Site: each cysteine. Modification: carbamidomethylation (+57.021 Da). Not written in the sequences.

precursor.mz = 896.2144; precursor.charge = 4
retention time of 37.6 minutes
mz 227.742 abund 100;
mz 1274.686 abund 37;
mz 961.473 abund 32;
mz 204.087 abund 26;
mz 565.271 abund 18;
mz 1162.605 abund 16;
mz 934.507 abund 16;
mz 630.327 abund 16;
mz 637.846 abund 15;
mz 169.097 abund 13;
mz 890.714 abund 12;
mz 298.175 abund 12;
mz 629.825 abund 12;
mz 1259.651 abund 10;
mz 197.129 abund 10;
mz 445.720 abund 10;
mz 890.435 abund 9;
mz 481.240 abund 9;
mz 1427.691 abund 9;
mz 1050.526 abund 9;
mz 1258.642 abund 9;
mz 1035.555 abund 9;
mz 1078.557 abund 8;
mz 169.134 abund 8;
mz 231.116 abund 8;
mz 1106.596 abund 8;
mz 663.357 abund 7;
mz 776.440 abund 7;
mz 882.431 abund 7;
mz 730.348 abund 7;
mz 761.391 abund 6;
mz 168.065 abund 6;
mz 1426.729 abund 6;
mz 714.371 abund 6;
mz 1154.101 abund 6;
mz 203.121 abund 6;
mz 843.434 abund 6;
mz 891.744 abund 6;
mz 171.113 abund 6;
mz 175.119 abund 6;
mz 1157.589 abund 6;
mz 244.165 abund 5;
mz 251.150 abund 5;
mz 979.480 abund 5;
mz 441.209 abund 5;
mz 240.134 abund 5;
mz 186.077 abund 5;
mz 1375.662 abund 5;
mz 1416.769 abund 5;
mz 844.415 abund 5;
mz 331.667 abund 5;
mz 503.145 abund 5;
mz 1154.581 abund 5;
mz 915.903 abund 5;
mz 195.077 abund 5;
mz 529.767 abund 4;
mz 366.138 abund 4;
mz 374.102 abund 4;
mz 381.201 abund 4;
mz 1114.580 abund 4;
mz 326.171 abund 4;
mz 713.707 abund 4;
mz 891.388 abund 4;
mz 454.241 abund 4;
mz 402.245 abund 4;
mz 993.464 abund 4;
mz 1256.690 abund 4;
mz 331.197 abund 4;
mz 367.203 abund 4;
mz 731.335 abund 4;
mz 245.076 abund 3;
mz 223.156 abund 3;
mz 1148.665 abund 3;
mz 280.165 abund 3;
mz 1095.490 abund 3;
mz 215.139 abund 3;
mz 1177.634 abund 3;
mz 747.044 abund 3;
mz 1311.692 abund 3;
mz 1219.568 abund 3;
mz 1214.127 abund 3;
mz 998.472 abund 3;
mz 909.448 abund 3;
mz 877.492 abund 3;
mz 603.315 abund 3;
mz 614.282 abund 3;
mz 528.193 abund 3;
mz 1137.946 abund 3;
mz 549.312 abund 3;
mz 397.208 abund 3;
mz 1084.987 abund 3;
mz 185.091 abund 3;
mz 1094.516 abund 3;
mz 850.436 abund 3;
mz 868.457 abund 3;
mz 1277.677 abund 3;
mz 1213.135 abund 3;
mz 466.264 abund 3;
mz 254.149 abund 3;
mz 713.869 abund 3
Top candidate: HLEGQPVEAPVTPAPSQQGLEAAPAATGTLNFGGIR (near certain, 99%)
Molecular formula: C157H249N45O51 | Error: +0.3 ppm | Explained intensity: 53% | Backbone bonds with an ion: 22 of 35 | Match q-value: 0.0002 | Observed mass: 3580.828 Da
Marked peaks:
  1274.69 y13+
  961.47 b9+
  565.27 b5+
  1162.61 y24++
  934.51 y9+
  630.33 b12++ isotope
  637.85 y13++
  169.10 internal-AP
  298.18 internal-PVT
  629.83 b12++
  1259.65 b12+ isotope
  197.13 internal-PV
  445.72 b8++
  890.44 b8+
  481.24 b9++
  1258.64 b12+
  1035.56 y10+
  1078.56 y22++
  169.13 internal-PV-CO
  1106.60 y11+
  663.36 y6+
  776.44 y7+
  761.39 b7+
  1426.73 b14+
  171.11 internal-GL
  175.12 y1+
  1157.59 b11+
  251.15 b2+
  441.21 internal-PSQQ
  240.13 internal-AAP
  1416.77 y15+
  331.67 b6++
  1154.58 b23++
  529.77 b10++
  381.20 b7++
  326.17 internal-PVE
  402.25 y4+
  223.16 a2+
  280.17 internal-PVT-H2O
  215.14 internal-TL
  1177.63 y12+
  877.49 y8+
  549.31 y5+
  397.21 internal-PVEA
  185.09 internal-PS
  1213.14 y25++
  466.26 internal-PVTPA
  713.87 b14++

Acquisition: Digest: trypsin. MS2 fragmentation method: HCD.